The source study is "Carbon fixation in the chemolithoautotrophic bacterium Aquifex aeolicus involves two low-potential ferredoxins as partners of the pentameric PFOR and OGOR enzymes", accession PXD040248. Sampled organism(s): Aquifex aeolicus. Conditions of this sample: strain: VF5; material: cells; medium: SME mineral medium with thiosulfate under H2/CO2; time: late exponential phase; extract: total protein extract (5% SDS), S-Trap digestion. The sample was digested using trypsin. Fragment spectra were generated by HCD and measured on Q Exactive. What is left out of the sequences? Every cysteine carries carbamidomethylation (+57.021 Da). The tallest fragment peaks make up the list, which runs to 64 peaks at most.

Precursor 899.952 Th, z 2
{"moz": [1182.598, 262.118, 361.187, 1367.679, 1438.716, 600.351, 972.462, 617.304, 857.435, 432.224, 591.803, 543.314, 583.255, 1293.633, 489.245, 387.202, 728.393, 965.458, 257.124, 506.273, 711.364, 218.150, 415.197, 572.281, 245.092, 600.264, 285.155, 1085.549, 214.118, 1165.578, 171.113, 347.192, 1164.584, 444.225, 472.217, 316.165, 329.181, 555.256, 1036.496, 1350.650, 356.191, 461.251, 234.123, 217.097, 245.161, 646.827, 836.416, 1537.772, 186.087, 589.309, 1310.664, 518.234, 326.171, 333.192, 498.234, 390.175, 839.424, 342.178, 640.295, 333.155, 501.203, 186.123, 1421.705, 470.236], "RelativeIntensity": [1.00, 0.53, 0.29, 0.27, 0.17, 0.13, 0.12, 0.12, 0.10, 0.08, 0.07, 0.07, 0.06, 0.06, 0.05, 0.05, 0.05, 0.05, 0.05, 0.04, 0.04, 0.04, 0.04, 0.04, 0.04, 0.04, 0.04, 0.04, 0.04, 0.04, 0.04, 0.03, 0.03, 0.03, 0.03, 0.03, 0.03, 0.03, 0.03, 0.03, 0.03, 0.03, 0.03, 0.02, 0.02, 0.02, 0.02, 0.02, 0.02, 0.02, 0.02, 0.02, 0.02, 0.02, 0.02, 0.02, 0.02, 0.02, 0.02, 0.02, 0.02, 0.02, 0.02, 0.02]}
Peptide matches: {"FNVAGQPIDEQGPVEAK": "very high"}
PTMs: none
Chemical formula: C79H123N21O27
Calculated mass: 1797.8897 Da
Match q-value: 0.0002
Organism: Aquifex aeolicus
Measured neutral mass: 1797.889 Da
Termini: one end was not made by the enzyme
Stretches of unproven order: F1-N2, Q11-G12, P13-V14, A16-K17
Peak identities: 171.113 (int(VA)) | 186.087 (int(GQ)) | 186.123 (int(NV-CO)) | 214.118 (int(NV)) | 218.150 (y2) | 234.123 (a2) | 245.092 (b2-NH3) | 257.124 (int(AGQ)) | 262.118 (b2) | 285.155 (int(NVA)) | 326.171 (int(PID)) | 329.181 (y3-H2O) | 333.192 (a3) | 342.178 (int(NVAG)) | 347.192 (y3) | 356.191 (int(VAGQ)) | 361.187 (b3) | 415.197 (b4-NH3) | 432.224 (b4) | 461.251 (a5) | 472.217 (b5-NH3) | 489.245 (b5) | 543.314 (y5) | 589.309 (a6) | 591.803 (y11^2) | 617.304 (b6) | 640.295 (int(PIDEQG)) | 646.827 (y12-H2O^2) | 711.364 (y7-NH3) | 728.393 (y7) | 839.424 (y8-H2O) | 857.435 (y8) | 972.462 (y9) | 1085.549 (y10) | 1164.584 (y11-H2O) | 1165.578 (y11-NH3) | 1182.598 (y11) | 1293.633 (y12-NH3) | 1310.664 (y12) | 1350.650 (y13-NH3) | 1367.679 (y13) | 1438.716 (y14) | 1537.772 (y15)